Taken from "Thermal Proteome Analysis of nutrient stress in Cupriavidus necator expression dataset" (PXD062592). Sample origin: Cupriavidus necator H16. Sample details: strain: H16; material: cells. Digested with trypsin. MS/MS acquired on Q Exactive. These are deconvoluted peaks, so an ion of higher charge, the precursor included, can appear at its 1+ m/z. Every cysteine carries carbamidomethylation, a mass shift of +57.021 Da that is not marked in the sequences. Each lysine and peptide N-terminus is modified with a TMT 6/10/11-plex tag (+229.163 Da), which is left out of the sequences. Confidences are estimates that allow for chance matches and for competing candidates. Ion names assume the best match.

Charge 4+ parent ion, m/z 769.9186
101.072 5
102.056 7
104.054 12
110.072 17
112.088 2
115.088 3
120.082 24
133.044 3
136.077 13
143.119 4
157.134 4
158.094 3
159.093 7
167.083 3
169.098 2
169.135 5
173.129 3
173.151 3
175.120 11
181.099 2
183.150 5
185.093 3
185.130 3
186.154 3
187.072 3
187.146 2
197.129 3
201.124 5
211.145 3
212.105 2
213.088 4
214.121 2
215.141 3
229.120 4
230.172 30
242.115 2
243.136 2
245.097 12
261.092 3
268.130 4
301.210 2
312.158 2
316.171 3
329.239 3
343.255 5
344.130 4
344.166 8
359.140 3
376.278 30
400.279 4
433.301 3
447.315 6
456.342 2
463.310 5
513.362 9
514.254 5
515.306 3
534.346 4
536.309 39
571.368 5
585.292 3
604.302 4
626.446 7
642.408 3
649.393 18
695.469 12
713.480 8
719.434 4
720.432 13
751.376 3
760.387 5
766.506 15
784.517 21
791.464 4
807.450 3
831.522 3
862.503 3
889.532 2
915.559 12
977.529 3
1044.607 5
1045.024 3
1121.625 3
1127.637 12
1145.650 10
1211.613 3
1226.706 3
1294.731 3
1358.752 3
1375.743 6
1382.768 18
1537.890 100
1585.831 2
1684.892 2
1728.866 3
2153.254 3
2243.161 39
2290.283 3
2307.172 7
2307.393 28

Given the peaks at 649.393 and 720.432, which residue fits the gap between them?
The peaks are 71.039 apart, matching alanine (A) with residue mass 71.037.

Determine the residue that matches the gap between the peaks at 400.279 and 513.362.
They sit 113.083 apart, and that matches leucine or isoleucine (L/I) (residue mass 113.084).

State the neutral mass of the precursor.
The expression (m/z − 1.00728) × 4 evaluates to 3075.645 Da.

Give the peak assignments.
376.278 y1 +K, 536.309 y2 +C, 649.393 y3 +L, 720.432 y4 +A, 791.464 y5 +A, 862.503 y6 +A, 977.529 y7 +D, 1375.743 y11, 329.239 b1 +V, 400.279 b2 +A, 513.362 b3 +I, 626.446 b4 +L, 713.480 b5 +S, 784.517 b6 +A, 915.559 b7 +M, 1044.607 b8 +E, 1145.650 b9 +T, 1358.752 b11 +VN, 695.469 b5-18, 766.506 b6-18, 1127.637 b9-18, 1226.706 b10-18, 1585.831 b13-17, 1684.892 b14-17, 214.121 internal-AAA, 344.166 internal-PM[Oxidation]V, 359.140 internal-NPM[Oxidation], 514.254 internal-PSTLD, 585.292 internal-PSTLDA, 102.056 immonium E, 104.054 immonium M, 133.044 immonium C(cam), 230.172 whole tag

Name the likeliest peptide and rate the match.
1. VAILSAMETVNPM[Oxidation]VPSTLDAAALCK	0.99